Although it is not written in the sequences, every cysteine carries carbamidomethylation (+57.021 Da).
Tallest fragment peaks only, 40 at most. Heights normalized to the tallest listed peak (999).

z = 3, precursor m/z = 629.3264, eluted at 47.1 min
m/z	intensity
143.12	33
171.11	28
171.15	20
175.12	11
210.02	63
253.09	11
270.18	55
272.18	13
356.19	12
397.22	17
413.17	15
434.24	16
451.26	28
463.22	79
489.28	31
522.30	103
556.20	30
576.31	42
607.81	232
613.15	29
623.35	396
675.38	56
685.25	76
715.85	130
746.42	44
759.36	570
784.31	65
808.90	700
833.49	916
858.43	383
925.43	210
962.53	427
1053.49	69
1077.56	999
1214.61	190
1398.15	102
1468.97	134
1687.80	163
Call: GLVVSSEHDEPITAYLR
Est. probability: 99%
Modifications: none; Formula: C83H132N22O28; Calculated mass: 1884.9581 Da; Mass error: -0.4 ppm; Intensity explained: 82%; Backbone bonds with an ion: 12 of 16; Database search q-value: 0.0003; Source protein: DNA-directed RNA polymerase subunit alpha (rpoA, A0AAI8ZK79); Residues: 82-98; Protein's organism: Clavibacter nebraskensis
Fragment assignments:
143.12	33	a2
171.11	28	b2
171.15	20	?
175.12	11	y1
210.02	63	?
253.09	11	internal-HD
270.18	55	b3
272.18	13	?
356.19	12	?
397.22	17	?
413.17	15	?
434.24	16	y3-NH3
451.26	28	y3
463.22	79	?
489.28	31	?
522.30	103	y4
556.20	30	?
576.31	42	?
607.81	232	y10++
613.15	29	?
623.35	396	y5
675.38	56	?
685.25	76	?
715.85	130	y12++
746.42	44	?
759.36	570	y13++
784.31	65	?
808.90	700	y14++
833.49	916	y7
858.43	383	y15++
925.43	210	?
962.53	427	y8
1053.49	69	b10
1077.56	999	y9
1214.61	190	y10
1398.15	102	?
1468.97	134	?
1687.80	163	?

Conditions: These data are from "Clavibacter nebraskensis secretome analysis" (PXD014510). Organism: Clavibacter nebraskensis NCPPB 2581. The sample: material: bacterial secretome; strain: DOAB232 (weakly aggressive); medium: tomato xylem sap (non-host). Cleaved with trypsin. Mass spectrometer used: Q Exactive.